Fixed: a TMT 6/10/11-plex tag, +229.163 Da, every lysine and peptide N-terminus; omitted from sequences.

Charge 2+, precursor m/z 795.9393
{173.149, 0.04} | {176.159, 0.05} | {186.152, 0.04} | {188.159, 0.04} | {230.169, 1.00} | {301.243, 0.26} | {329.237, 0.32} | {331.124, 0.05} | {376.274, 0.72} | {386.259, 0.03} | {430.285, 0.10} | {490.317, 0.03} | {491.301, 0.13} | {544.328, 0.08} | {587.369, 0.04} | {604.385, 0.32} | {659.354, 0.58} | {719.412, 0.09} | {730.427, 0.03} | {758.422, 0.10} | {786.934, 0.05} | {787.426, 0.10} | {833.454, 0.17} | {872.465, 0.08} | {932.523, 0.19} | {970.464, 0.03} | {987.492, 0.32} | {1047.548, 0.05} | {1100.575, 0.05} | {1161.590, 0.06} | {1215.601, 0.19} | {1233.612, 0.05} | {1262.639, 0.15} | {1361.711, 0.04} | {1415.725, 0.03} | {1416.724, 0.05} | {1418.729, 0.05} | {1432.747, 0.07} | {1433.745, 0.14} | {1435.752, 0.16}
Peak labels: 376.274 -> y1+, 491.301 -> y2+, 604.385 -> y3+, 719.412 -> y4+, 833.454 -> y5+, 932.523 -> y6+, 1047.548 -> y7+, 1161.590 -> y8+, 1262.639 -> y9+, 329.237 -> b1+, 430.285 -> b2+, 544.328 -> b3+, 659.354 -> b4+, 758.422 -> b5+, 872.465 -> b6+, 987.492 -> b7+, 1100.575 -> b8+, 1215.601 -> b9+, 970.464 -> b7-NH3+, 301.243 -> a1+, 730.427 -> a5+, 786.934 -> p-H2O++, 787.426 -> p-NH3++, 331.124 -> internal TND, 230.169 -> whole tag
Proposed sequence: VTNDVNDLDK
Posterior probability: 0.99
Other contenders: n/a
Modifications: only the fixed ones | Molecular formula: C62[13C]8H117N15[15N]2O24 | Theoretical neutral mass: 1589.8666 Da | Precursor mass error: -1.6 ppm | Share of listed intensity explained: 86% | Source protein: Unextended protein (uex, A0A0B7P9G0) | Protein positions: 350-359 | Neutral mass: 1589.864 Da | Order not fixed by the main ion series: none

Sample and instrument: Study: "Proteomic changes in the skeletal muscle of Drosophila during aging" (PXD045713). The sample was obtained from Drosophila melanogaster. Sample details: run type: fraction series; strain: w1118; material: thorax (skeletal muscle), male; mixed conditions: age 1 week and 8 weeks; fraction: 5. Protein digestion was performed with trypsin. Spectra were acquired by HCD fragmentation; the instrument was Orbitrap Fusion.